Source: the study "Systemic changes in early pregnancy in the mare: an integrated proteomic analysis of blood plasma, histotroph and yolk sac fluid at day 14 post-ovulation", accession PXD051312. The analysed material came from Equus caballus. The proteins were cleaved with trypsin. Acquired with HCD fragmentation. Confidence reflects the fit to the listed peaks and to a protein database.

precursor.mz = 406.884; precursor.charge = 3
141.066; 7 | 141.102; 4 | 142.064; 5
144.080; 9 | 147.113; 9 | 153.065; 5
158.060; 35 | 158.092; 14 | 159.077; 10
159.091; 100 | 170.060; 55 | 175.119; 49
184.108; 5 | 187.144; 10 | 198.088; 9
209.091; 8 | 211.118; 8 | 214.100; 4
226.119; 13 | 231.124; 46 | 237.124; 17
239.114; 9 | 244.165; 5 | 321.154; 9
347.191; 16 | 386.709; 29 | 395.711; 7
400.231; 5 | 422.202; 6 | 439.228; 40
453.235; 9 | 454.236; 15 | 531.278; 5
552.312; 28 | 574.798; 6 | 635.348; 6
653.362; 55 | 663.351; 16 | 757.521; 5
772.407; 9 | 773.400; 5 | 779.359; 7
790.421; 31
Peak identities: y1 +R = 175.119, y3 +TY = 439.228, y4 +L = 552.312, y5 +T = 653.362, y6 +H = 790.421, y6(2+) = 395.711, y1-17 = 158.092, y2-17 = 321.154, y3-17 = 422.202, y5-18 = 635.348, y6-18 = 772.407, y6-17 = 773.400, y6-18(2+) = 386.709, internal HT-28 = 211.118, internal HT = 239.114, immonium W = 159.091
Assignment: WNKHTLTYR - 0.99
Modifications: none | Molecular formula: C56H83N17O14 | Matched intensity: 54% | Protein: Matrix metallopeptidase 26 (MMP26, A0A3Q2I1S9) | Neutral mass: 1217.630 Da | Order taken from the database: W1-K3, T7-Y8